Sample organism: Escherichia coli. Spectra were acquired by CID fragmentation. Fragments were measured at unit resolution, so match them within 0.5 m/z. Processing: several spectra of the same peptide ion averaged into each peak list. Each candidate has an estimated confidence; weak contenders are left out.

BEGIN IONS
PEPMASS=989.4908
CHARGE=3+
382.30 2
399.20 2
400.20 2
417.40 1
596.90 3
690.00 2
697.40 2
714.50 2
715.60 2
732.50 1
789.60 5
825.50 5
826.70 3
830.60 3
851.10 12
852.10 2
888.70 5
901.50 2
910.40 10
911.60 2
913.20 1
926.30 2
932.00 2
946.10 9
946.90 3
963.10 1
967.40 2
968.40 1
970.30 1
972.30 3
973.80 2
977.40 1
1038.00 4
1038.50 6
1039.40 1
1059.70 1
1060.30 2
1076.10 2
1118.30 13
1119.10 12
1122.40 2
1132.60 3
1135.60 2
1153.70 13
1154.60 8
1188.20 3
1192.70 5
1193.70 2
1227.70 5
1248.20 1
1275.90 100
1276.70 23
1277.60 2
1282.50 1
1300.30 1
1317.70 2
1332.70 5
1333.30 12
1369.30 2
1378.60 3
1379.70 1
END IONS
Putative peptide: SSGANPFAC(cam)IAAGIASLWGPAHGGANEAALK - 99%
Modifications: carbamidomethylation on C9
Molecular formula: C130H200N38O40S
Calculated mass: 2965.4505 Da
Intensity explained: 60%
Bond coverage: 13 of 30
From protein: Citrate synthase (gltA, P0ABH7)
Location: 244-274
Organism: Escherichia coli
Stretches of unproven order: S1-A4, P6-F7, I10-A11, G13-I14, A15-L17, A21-H22, G23-K31
Matched peaks:
596.90	y13^2
825.50	y17^2
830.60	y9
851.10	y26^3
910.40	y19^2
946.10	y20^2
1038.00	y22^2
1038.50	y11
1039.40	y11 isotope
1118.30	y23^2
1135.60	y12
1153.70	y24^2
1192.70	y13
1193.70	y13 isotope
1275.90	y26^2
1332.70	y27^2
1378.60	y14
1379.70	y14 isotope